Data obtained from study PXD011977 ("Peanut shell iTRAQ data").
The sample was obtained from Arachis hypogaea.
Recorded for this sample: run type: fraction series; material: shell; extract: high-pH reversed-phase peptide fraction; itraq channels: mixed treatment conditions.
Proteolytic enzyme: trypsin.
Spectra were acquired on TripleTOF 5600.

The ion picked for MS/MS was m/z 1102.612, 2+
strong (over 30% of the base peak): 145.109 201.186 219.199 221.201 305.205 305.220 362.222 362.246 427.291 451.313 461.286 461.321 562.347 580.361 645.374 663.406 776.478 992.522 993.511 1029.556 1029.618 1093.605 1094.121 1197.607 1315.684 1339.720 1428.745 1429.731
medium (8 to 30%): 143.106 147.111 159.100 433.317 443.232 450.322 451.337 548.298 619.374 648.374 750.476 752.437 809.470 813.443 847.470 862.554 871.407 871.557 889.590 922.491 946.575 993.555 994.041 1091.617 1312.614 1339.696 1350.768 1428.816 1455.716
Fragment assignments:
mz,ion
1315.684,y11
1093.605,prec-H2O++
451.313,y1
562.347,b3
362.246,b1
1428.745,y12
461.286,b2
1429.731,y12 M+1
1094.121,prec-NH3++
776.478,b5
1197.607,b10
663.406,b4
580.361,y2
645.374,b4-H2O
946.575,b7
750.476,y4
813.443,y14-NH3++
889.590,b6
433.317,a2
871.557,b6-H2O
Likeliest peptide: (+304.21)-GVTTIIGGGDSVAAVEK(+304.21) plus a sodium ion in place of a proton (+21.982 Da), site not determined
Est. probability: 90%